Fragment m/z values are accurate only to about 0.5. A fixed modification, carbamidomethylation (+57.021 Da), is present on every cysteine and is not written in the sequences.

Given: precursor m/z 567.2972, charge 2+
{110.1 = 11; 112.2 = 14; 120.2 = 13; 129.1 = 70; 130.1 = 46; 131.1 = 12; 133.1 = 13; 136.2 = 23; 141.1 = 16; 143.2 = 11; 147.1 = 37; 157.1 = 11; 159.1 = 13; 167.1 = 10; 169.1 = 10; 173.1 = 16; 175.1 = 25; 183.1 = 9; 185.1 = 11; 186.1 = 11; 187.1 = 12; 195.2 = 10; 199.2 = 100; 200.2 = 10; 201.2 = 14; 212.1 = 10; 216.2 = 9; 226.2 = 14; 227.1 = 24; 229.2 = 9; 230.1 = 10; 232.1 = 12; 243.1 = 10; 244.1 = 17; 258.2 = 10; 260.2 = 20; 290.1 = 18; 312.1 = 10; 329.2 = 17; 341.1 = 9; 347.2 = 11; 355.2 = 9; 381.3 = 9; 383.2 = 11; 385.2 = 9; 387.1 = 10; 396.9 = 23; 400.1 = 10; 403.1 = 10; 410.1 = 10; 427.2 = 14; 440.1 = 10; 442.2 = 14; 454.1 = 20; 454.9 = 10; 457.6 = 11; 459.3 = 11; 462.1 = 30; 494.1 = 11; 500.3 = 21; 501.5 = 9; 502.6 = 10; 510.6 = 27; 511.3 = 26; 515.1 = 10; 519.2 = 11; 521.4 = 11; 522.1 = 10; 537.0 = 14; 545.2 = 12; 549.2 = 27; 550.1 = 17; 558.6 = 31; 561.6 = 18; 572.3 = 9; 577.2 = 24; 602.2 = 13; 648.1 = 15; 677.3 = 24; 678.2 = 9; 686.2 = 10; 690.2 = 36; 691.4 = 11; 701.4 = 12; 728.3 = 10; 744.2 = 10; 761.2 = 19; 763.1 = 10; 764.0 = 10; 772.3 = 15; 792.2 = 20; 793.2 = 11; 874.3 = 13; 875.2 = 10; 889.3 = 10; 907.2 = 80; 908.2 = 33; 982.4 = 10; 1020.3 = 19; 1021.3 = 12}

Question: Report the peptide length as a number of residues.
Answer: 9 residues in total.

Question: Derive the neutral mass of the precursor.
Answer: 1132.580 Da. Working: subtract the proton mass 1.00728 from the m/z, then multiply by 2.

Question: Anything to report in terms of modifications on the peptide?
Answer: No, nothing to report.

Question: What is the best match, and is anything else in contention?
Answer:
1. LLDDKCELK, confident, 99%

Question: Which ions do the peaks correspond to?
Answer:
| m/z | ion |
|---|---|
| 129.1 | y1-H2O |
| 147.1 | y1 |
| 199.2 | a2 |
| 227.1 | b2 |
| 260.2 | y2 |
| 549.2 | y4 |
| 558.6 | prec-H2O++ |
| 677.3 | y5 |
| 678.2 | y5 M+1 |
| 728.3 | b6-NH3 |
| 792.2 | y6 |
| 793.2 | y6 M+1 |
| 874.3 | b7 |
| 907.2 | y7 |
| 908.2 | y7 M+1 |
| 1020.3 | y8 |
| 1021.3 | y8 M+1 |